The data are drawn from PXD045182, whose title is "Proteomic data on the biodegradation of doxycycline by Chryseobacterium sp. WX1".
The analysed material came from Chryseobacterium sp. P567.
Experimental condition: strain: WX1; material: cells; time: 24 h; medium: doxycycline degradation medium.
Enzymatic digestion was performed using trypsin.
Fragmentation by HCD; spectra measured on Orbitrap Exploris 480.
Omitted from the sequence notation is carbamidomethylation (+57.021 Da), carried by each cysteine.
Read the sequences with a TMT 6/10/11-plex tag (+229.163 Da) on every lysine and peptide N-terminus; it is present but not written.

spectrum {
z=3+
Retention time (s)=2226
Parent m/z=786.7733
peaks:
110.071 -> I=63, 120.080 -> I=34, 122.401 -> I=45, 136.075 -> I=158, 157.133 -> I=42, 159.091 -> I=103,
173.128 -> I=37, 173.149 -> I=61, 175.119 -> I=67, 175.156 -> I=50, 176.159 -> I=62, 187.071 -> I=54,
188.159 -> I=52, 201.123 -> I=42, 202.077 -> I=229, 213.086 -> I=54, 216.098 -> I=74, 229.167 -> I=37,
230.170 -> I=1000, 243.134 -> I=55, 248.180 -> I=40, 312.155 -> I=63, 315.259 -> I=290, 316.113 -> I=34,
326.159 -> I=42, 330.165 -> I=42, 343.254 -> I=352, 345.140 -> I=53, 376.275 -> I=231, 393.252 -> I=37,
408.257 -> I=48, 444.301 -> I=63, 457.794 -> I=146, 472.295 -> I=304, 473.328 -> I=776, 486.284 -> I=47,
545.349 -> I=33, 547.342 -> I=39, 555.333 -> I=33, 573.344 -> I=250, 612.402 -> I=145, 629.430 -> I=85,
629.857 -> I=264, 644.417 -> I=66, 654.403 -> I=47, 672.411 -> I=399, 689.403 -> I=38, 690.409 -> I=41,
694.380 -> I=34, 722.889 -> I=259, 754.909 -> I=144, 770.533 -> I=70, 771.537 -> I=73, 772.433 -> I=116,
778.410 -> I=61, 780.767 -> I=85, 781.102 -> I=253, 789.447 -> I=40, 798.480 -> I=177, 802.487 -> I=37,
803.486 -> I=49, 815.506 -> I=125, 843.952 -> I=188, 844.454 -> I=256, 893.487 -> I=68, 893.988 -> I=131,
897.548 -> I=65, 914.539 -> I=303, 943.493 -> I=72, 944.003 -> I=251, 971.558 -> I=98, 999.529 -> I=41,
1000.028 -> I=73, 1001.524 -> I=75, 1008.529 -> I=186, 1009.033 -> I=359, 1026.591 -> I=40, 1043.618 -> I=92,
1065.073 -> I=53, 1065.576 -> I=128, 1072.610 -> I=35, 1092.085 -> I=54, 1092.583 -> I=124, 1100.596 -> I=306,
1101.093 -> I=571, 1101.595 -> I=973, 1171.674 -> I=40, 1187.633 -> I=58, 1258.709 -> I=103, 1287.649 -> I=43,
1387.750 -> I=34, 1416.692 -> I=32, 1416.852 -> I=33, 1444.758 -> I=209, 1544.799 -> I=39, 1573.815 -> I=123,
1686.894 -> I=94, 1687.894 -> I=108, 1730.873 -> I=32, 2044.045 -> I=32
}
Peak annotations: y1 376.275 | y2 473.328 | y3 629.430 | y4 815.506 | y4++ 408.257 | y5++ 457.794 | y6 1043.618 | y7 1171.674 | y8 1258.709 | y8++ 629.857 | y9 1387.750 | y9++ 694.380 | y10++ 722.889 | y11 1573.815 | y12 1686.894 | y12++ 843.952 | y13++ 893.487 | y14++ 944.003 | y15++ 1008.529 | b1 343.254 | b2 472.295 | b3 573.344 | b4 672.411 | b6 914.539 | b7 971.558 | b8 1100.596 | b9 1187.633 | b14++ 943.493 | y3-NH3 612.402 | y4-NH3 798.480 | y5-NH3 897.548 | y6-NH3 1026.591 | y11-H2O++ 778.410 | y15-H2O++ 999.529 | b3-H2O 555.333 | b4-H2O 654.403 | a1 315.259 | a2 444.301 | a3 545.349 | a4 644.417 | a8 1072.610 | precursor-H2O+++ 780.767 | precursor-NH3+++ 781.102 | int. TV-CO 173.128 | int. EG 187.071 | int. TV 201.123 | int. SQ 216.098 | int. LE 243.134 | int. ETV-H2O 312.155 | int. EGE 316.113 | int. ETV 330.165 | int. ESQ 345.140 | imm W 159.091 | cleaved tag 230.170 | y12++ isotope 844.454 | y13++ isotope 893.988 | y15-H2O++ isotope 1000.028 | y15++ isotope 1009.033 | y12 isotope 1687.894
Possible sequences:
* IETVLEGESQEVWRPK [99%]
Elemental formula: C100[13C]8H174N24[15N]2O32; Calculated mass: 2357.2997 Da; Error: -0.7 ppm; Share of listed intensity explained: 69%; Protein match: Bacillithiol biosynthesis deacetylase BshB1 (bshB1, A0A411DHX9); Precursor neutral mass: 2357.298 Da